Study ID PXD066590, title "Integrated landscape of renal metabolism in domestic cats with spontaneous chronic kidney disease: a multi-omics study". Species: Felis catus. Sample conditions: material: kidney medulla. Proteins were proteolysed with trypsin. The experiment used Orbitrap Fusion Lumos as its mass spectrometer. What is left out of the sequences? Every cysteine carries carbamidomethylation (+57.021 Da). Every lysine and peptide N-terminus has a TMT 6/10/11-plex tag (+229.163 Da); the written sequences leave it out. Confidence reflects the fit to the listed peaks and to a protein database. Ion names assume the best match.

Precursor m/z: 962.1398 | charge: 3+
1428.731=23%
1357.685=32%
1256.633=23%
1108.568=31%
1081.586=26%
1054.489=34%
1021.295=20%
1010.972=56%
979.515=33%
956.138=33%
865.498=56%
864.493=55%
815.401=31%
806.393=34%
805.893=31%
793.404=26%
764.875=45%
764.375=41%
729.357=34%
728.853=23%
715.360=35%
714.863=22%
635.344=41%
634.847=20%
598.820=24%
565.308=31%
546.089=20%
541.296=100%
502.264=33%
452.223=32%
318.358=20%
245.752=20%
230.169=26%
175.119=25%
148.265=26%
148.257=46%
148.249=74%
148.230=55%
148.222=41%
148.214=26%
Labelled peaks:
175.119	y1
230.169	whole tag
452.223	y3
541.296	b8(2+)
565.308	y4
598.820	b9(2+)
729.357	b11(2+)
764.875	b12(2+)
806.393	b13-H2O(2+)
815.401	b13(2+)
864.493	y7
865.498	y7 iso1
956.138	prec-H2O(3+)
979.515	y8
1010.972	b16(2+)
1054.489	b17(2+)
1081.586	b8
1108.568	y9
Candidates, best first:
- ERPGPSLDN(deam)TCATFEDSLVLYNR 75%